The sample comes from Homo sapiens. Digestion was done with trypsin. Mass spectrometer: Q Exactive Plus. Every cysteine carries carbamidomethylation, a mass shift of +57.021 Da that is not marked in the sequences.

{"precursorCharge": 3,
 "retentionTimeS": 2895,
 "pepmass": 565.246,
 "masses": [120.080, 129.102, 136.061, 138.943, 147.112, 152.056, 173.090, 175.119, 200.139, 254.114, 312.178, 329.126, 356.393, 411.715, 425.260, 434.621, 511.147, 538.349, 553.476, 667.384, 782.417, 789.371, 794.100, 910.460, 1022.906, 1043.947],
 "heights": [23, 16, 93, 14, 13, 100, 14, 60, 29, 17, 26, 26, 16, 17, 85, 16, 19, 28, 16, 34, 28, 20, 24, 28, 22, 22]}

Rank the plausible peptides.
S[Phospho]QMEEVQDELIHR - high, 99%

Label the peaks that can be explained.
| m/z | ion |
|---|---|
| 175.12 | y1 |
| 312.18 | y2 |
| 329.13 | b3-H3PO4 |
| 425.26 | y3 |
| 538.35 | y4 |
| 667.38 | y5 |
| 782.42 | y6 |
| 910.46 | y7 |

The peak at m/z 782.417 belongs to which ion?
For m/z 782.417, the assignment is y6: the last 6 residues (DELIHR), charge 1+.

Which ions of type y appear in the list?
y1, y2, y3, y4, y5, y6 and y7.